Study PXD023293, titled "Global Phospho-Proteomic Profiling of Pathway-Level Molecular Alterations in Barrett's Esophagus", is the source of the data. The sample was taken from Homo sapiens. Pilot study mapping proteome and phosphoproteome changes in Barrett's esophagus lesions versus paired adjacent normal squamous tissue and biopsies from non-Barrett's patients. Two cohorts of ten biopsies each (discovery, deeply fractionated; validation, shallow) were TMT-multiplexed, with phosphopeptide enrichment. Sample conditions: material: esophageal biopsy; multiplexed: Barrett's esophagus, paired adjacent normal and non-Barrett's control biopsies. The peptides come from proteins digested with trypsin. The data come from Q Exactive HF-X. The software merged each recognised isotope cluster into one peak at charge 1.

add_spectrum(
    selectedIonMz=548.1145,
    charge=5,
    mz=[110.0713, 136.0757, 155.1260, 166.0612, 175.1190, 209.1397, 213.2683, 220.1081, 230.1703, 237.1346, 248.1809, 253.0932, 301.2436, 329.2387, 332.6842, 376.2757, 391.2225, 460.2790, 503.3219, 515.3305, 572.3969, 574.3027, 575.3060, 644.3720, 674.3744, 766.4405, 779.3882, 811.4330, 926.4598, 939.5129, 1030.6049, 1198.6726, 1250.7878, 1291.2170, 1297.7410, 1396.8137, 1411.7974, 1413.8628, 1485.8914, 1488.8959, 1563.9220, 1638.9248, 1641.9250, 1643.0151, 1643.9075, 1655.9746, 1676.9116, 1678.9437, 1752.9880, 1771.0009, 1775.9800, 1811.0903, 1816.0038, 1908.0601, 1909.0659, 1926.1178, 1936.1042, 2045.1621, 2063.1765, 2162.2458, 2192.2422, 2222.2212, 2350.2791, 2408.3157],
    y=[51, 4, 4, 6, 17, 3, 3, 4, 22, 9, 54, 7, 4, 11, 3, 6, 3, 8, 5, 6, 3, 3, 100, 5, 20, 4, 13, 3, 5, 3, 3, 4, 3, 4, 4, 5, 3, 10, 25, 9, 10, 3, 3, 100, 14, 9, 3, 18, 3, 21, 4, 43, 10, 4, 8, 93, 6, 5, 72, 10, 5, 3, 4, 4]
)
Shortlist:
  TK(tmt)VMDVHDGK(tmt)VVSTHEQVLR (speculative)
Measured neutral mass: 2735.536 Da
Peak assignments: 110.0713 (H immonium); 230.1703 (cleaved tag); 1678.9437 (y13-H2O); 175.1190 (y1); 1816.0038 (y14-H2O); 1563.9220 (y12-H2O); 515.3305 (y4); 644.3720 (y5); 2350.2791 (b17); 2222.2212 (b16); 391.2225 (y6++)